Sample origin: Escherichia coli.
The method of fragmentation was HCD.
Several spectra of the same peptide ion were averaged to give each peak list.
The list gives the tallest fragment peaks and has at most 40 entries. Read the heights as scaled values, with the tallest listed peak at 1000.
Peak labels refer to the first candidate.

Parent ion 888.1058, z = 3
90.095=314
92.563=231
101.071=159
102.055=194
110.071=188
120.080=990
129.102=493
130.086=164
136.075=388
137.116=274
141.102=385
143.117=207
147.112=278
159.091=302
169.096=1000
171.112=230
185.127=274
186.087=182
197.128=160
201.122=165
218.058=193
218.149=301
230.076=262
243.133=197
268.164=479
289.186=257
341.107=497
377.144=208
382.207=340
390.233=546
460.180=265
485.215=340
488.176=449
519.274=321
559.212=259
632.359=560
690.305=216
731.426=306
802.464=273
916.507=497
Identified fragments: 102.055 (a1), 120.080 (F immonium), 129.102 (y1-H2O), 130.086 (y1-NH3), 141.102 (internal-PA-CO), 143.117 (internal-AV-CO), 147.112 (y1), 169.096 (internal-PA), 171.112 (internal-AV), 185.127 (internal-AL), 186.087 (internal-NA), 201.122 (y2-NH3), 218.058 (internal-NC), 218.149 (y2), 230.076 (internal-N[+0.9840]N), 243.133 (internal-LE), 268.164 (internal-PAV), 289.186 (y3), 341.107 (b3-H2O), 377.144 (internal-N[+0.9840]NF), 382.207 (internal-PAVN), 390.233 (y4), 485.215 (internal-PAVNC), 488.176 (b4-H2O), 519.274 (y5), 559.212 (b5-H2O), 632.359 (y6), 690.305 (b6), 731.426 (y7), 802.464 (y8), 916.507 (y9)
Putative peptide: EN[+0.9840]NFALPAVNCVGTDSINAVLETAAK (uncertain, 50%); ENN[+0.9840]FALPAVNCVGTDSINAVLETAAK (uncertain, 40%)
Positional isomers that this scan does not fully resolve.
Protein match: Fructose-bisphosphate aldolase class 2 (fbaA, P0AB71) | Protein's organism: Escherichia coli